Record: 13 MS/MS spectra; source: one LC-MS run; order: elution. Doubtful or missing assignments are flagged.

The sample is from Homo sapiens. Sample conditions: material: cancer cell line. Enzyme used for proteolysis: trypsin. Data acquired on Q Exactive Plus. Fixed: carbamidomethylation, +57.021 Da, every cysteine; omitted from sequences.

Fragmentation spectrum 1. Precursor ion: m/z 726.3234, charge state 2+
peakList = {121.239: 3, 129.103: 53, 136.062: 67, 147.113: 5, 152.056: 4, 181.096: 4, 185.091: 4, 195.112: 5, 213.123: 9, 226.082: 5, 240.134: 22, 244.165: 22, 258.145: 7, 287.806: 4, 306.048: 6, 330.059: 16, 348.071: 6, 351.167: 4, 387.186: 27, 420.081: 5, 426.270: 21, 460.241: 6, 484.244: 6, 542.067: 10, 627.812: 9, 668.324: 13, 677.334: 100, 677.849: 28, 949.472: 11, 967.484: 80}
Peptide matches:
1. KEEPSQNDIS(ph)PK [high, 85%]
2. KEEPS(ph)QNDISPK [very low, 15%]
These differ only in where the modification sits.
Assigned peaks, assuming the first: 677.334 [precursor-H3PO4++] | 967.484 [y9-H3PO4+] | 129.103 [y1-H2O+] | 387.186 [b3+] | 244.165 [y2+] | 240.134 [b2-H2O+] | 426.270 [y4-H3PO4+] | 258.145 [b2+] | 484.244 [b4+] | 147.113 [y1+] | 185.091 [internal PS]

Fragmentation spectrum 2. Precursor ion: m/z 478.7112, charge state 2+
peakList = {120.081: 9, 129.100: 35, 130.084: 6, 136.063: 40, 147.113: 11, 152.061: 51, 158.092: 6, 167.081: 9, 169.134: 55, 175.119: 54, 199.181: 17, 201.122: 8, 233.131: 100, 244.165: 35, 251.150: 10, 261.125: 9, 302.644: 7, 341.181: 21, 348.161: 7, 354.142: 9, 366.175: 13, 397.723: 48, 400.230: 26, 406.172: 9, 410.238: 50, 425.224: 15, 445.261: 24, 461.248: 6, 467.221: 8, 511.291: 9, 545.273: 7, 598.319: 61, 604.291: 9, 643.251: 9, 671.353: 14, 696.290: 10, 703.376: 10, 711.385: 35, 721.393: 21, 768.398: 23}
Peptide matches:
1. M(ox)ISTPS(ph)PK [moderate, 70%]
2. M(ox)IST(ph)PSPK [very low, 25%]
These differ only in where the modification sits.
Assigned peaks, assuming the first: 233.131 [a2+] | 598.319 [y6-H3PO4+] | 410.238 [y4-H3PO4+] | 129.100 [y1-H2O+] | 244.165 [y2+] | 147.113 [y1+] | 696.290 [y6+] | 261.125 [b2+] | 511.291 [y5-H3PO4+] | 348.161 [b3+]

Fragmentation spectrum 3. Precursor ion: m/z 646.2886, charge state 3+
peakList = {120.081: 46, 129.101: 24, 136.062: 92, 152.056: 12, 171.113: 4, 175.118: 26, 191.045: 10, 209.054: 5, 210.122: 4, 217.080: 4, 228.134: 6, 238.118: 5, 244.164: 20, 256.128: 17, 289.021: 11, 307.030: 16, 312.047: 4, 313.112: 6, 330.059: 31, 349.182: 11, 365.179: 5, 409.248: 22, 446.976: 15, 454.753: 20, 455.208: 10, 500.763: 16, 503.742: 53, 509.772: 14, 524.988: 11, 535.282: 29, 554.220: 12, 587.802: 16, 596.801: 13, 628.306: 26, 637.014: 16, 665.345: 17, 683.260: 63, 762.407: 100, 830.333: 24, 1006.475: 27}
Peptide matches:
1. HSEEAEFTPPLKCS(ph)PK [high, 90%]
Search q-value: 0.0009
Assigned peaks: 683.260 [b6+] | 503.742 [y8++] | 120.081 [immonium F] | 1006.475 [y8+] | 830.333 [b7+] | 129.101 [y1-H2O+] | 244.164 [y2+] | 454.753 [y8-H3PO4++] | 554.220 [b5+] | 455.208 [y7++]

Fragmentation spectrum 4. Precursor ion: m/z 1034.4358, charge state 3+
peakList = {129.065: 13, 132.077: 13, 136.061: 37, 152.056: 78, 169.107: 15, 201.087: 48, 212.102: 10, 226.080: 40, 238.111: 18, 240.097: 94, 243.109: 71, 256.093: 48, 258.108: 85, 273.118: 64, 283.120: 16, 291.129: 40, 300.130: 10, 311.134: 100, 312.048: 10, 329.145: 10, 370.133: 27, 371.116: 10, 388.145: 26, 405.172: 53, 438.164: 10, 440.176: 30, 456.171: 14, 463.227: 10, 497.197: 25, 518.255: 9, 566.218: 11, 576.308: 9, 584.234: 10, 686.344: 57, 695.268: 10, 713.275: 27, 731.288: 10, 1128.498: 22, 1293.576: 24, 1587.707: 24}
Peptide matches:
1. EQAEGSEPTSGTEGPEHSVNGPAS(ph)PALNQGS [very low, 30%]
2. EQAEGSEPTS(ph)GTEGPEHSVNGPASPALNQGS [very low, 10%]
3. EQAEGSEPTSGTEGPEHS(ph)VNGPASPALNQGS [very low, 5%]
4. EQAEGSEPT(ph)SGTEGPEHSVNGPASPALNQGS [very low, 5%]
These differ only in where the modification sits.
Assigned peaks, assuming the first: 311.134 [b3-H2O+] | 240.097 [b2-H2O+] | 258.108 [b2+] | 243.109 [internal NQ] | 273.118 [y3-H2O+] | 686.344 [y7+] | 405.172 [y4+] | 201.087 [internal AE] | 291.129 [y3+] | 440.176 [b4-H2O+] | 713.275 [b7-H2O+] | 388.145 [y4-NH3+] | 497.197 [b5-H2O+] | 731.288 [b7+] | 300.130 [internal NQG] | 584.234 [b6-H2O+] | 329.145 [b3+] | 518.255 [y5+]

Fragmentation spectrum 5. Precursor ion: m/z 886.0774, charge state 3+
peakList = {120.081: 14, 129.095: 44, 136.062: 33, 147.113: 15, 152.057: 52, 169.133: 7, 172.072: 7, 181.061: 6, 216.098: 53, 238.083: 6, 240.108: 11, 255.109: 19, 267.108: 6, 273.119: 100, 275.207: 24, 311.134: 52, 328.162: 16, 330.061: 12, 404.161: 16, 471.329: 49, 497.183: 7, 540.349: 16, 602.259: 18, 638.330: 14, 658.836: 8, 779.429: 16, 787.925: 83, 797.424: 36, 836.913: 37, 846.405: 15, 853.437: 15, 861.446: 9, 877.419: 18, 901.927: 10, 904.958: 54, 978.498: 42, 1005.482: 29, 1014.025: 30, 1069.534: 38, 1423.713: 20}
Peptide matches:
1. TNGMQAFSQGLNEQQQQQS(ph)PVKK [very high, 99%]
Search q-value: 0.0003
Assigned peaks: 273.119 [b3+] | 904.958 [y16-H3PO4++] | 216.098 [b2+] | 471.329 [y4+] | 978.498 [y17-H3PO4++] | 797.424 [y14-H3PO4++] | 1014.025 [y18-H3PO4++] | 1005.482 [y8-NH3+] | 275.207 [y2+] | 1423.713 [y12-H3PO4+] | 255.109 [b3-H2O+] | 877.419 [y7-NH3+] | 404.161 [b4+] | 540.349 [y5-H3PO4+] | 147.113 [y1+] | 846.405 [y14++] | 120.081 [immonium F] | 638.330 [y5+] | 901.927 [y15-NH3++] | 861.446 [y15-H3PO4++] | 172.072 [internal NG]

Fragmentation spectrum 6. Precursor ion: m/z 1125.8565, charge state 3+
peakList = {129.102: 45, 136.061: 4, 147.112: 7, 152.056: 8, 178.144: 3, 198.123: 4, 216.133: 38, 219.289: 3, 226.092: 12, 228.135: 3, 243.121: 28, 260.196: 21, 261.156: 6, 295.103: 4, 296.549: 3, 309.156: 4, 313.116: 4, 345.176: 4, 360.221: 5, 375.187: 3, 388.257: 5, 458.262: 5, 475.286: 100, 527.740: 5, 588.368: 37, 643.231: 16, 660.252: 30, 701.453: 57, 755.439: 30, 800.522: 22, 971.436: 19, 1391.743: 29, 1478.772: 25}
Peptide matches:
1. LESKPSNGDSSSINQS(ph)ADSGGTDNFVLISQLK [very low, 20%]
2. LESKPS(ph)NGDSSSINQSADSGGTDNFVLISQLK [very low, 20%]
3. LESKPSNGDS(ph)SSINQSADSGGTDNFVLISQLK [very low, 15%]
4. LESKPSNGDSS(ph)SINQSADSGGTDNFVLISQLK [very low, 15%]
These differ only in where the modification sits.
Assigned peaks, assuming the first: 475.286 [y4+] | 701.453 [y6+] | 129.102 [y1-H2O+] | 216.133 [internal SK] | 588.368 [y5+] | 1391.743 [y13+] | 1478.772 [y14+] | 800.522 [y7+] | 260.196 [y2+] | 971.436 [y18-H2O++] | 147.112 [y1+] | 458.262 [b4+] | 388.257 [y3+] | 345.176 [internal ESK] | 198.123 [internal SK-H2O] | 228.135 [internal IN] | 375.187 [internal SSSI]

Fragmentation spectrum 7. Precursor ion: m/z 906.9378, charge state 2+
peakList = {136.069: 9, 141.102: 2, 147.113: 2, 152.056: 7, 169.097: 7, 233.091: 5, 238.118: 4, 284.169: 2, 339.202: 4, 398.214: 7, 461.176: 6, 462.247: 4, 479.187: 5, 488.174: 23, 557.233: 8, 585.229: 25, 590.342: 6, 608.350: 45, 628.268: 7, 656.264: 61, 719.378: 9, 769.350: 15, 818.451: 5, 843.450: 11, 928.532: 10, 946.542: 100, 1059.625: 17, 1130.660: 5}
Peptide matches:
1. (pyro)-QGSYS(ph)PALPLQPLGGHK [high, 95%]
2. (pyro)-QGS(ph)YSPALPLQPLGGHK [very low, 5%]
These differ only in where the modification sits.
Assigned peaks, assuming the first: 946.542 [y9+] | 656.264 [b7-H3PO4+] | 608.350 [y6+] | 585.229 [b6-H3PO4+] | 488.174 [b5-H3PO4+] | 1059.625 [y10+] | 769.350 [b8-H3PO4+] | 719.378 [y7-NH3+] | 398.214 [y4+] | 169.097 [internal PA] | 1130.660 [y11+] | 339.202 [internal PLQ] | 462.247 [internal PLGGH] | 284.169 [y2+] | 141.102 [internal PA-CO] | 147.113 [y1+]

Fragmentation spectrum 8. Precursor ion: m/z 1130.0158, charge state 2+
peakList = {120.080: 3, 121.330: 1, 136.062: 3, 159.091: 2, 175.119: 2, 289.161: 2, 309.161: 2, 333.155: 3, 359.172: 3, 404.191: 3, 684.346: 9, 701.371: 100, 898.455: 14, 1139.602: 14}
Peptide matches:
1. FGQAATM(ox)EGIGAIGGT(ph)PPAFNR [high, 90%]
Assigned peaks: 701.371 [y6+] | 1139.602 [y12-H3PO4+] | 898.455 [y9-H3PO4+] | 684.346 [y6-NH3+] | 120.080 [immonium F] | 333.155 [b3+] | 404.191 [b4+] | 289.161 [y2+] | 175.119 [y1+]

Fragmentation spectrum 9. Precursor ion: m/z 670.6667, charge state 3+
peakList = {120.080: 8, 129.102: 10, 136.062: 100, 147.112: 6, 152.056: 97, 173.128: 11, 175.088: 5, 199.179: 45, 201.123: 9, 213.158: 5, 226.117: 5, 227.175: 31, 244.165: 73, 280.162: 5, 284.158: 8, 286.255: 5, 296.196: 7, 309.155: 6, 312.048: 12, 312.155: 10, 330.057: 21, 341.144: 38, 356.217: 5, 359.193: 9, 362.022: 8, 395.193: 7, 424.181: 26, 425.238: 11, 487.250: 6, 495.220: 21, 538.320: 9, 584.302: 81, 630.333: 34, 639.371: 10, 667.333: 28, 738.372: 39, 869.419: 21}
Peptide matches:
1. ILESITVSSLMAT(ph)PQDPK [very high, 99%]
Assigned peaks: 584.302 [y5+] | 244.165 [y2+] | 199.179 [a2+] | 738.372 [y7-H3PO4+] | 341.144 [internal PQD] | 227.175 [b2+] | 667.333 [y6-H3PO4+] | 869.419 [y8-H3PO4+] | 425.238 [b4-H2O+] | 173.128 [internal SI-CO] | 639.371 [b6-H2O+] | 129.102 [y1-H2O+] | 201.123 [internal SI] | 538.320 [b5-H2O+] | 359.193 [y3+] | 147.112 [y1+] | 487.250 [y4+] | 226.117 [internal PQ] | 356.217 [b3+]

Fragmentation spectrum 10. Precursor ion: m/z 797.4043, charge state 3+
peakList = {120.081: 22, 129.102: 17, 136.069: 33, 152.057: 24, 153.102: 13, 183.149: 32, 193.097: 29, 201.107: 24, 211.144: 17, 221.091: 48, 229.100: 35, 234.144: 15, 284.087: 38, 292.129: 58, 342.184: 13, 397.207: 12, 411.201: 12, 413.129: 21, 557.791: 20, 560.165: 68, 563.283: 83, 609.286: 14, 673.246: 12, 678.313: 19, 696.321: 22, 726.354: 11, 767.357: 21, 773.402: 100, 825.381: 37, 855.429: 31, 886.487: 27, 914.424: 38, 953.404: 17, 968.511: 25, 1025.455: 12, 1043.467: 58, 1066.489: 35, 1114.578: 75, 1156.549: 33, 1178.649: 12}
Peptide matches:
1. LSRQS(ph)ATEIPLPMLPLADTEK [low, 40%]
2. LS(ph)RQSATEIPLPMLPLADTEK [very low, 30%]
3. LSRQSAT(ph)EIPLPMLPLADTEK [very low, 20%]
These differ only in where the modification sits.
Assigned peaks, assuming the first: 773.402 [y7+] | 1114.578 [y10+] | 1066.489 [b9+] | 855.429 [b8-H3PO4+] | 886.487 [y8+] | 968.511 [b9-H3PO4+] | 557.791 [y10++] | 129.102 [y1-H2O+] | 953.404 [b8+] | 342.184 [internal LPM] | 397.207 [internal PLAD] | 1178.649 [b11-H3PO4+]
Looks chimeric with: GYAFIEFASFEDAK, charge 2, m/z 797.87; its peaks: 221.091 [b2+] | 292.129 [b3+] | 609.286 [y5+] | 696.321 [y6+] | 767.357 [y7+] | 914.424 [y8+] | 1043.467 [y9+] | 1156.549 [y10+]

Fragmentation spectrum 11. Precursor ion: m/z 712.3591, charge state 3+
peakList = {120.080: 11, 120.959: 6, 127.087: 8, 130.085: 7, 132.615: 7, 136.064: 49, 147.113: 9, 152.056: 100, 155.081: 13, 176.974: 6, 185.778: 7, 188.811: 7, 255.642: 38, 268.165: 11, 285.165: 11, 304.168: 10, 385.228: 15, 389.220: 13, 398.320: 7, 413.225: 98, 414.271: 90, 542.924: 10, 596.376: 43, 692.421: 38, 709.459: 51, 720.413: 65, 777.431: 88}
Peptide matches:
1. RQQPPLGPSS(ph)SLLS(ph)LPGLK [low, 40%]
2. RQQPPLGPS(ph)SSLLS(ph)LPGLK [very low, 30%]
3. RQQPPLGPSSS(ph)LLS(ph)LPGLK [very low, 30%]
These differ only in where the modification sits.
Assigned peaks, assuming the first: 413.225 [b3+] | 414.271 [y4+] | 777.431 [b7+] | 720.413 [b6+] | 709.459 [y7-H3PO4+] | 596.376 [y6-H3PO4+] | 692.421 [a6+] | 255.642 [b4++] | 385.228 [a3+] | 389.220 [b7++] | 155.081 [internal GP] | 268.165 [internal PLG] | 285.165 [b2+] | 304.168 [b5++] | 147.113 [y1+] | 127.087 [internal GP-CO] | 130.085 [y1-NH3+]

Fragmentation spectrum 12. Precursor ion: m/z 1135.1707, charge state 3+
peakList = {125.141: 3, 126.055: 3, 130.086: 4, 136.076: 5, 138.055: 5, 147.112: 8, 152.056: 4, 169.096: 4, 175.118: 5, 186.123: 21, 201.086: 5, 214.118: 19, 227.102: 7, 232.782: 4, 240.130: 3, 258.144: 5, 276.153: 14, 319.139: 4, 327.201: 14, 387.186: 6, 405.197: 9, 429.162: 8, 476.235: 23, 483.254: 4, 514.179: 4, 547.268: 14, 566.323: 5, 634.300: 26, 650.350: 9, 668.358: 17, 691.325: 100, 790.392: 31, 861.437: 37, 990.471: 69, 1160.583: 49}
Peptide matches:
1. NVLSSLAVYAEDS(ph)EPESDGEAGIEAVGSAAEEK [low, 40%]
2. NVLSSLAVYAEDSEPES(ph)DGEAGIEAVGSAAEEK [low, 40%]
These differ only in where the modification sits.
Assigned peaks, assuming the first: 691.325 [y7+] | 990.471 [y10+] | 1160.583 [y12+] | 861.437 [y9+] | 790.392 [y8+] | 634.300 [y6+] | 476.235 [y4+] | 186.123 [a2+] | 214.118 [b2+] | 668.358 [b7-NH3+] | 276.153 [y2+] | 547.268 [y5+] | 327.201 [b3+] | 405.197 [y3+] | 429.162 [internal PESD] | 147.112 [y1+] | 227.102 [internal EP] | 387.186 [y3-H2O+] | 258.144 [y2-H2O+] | 201.086 [internal AE] | 136.076 [immonium Y] | 483.254 [b5-H2O+] | 130.086 [y1-NH3+]

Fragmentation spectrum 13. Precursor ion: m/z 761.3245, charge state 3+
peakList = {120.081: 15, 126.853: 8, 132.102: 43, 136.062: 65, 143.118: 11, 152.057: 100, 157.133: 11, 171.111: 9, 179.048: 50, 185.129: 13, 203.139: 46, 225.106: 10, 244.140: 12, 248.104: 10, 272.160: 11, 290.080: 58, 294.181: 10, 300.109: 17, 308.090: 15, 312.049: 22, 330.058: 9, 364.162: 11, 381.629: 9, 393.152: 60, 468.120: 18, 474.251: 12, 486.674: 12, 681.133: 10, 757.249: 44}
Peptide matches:
1. RSSS(ph)SGDQSSDSLNS(ph)PTLLAL [very low, 15%]
2. RSSSS(ph)GDQSSDSLNS(ph)PTLLAL [very low, 15%]
3. RSS(ph)SSGDQSSDSLNS(ph)PTLLAL [very low, 15%]
4. RS(ph)SSSGDQSSDSLNS(ph)PTLLAL [very low, 5%]
These differ only in where the modification sits.
Assigned peaks, assuming the first: 203.139 [y2+] | 757.249 [b7+] | 132.102 [y1+] | 185.129 [y2-H2O+] | 486.674 [b9++] | 244.140 [b2+]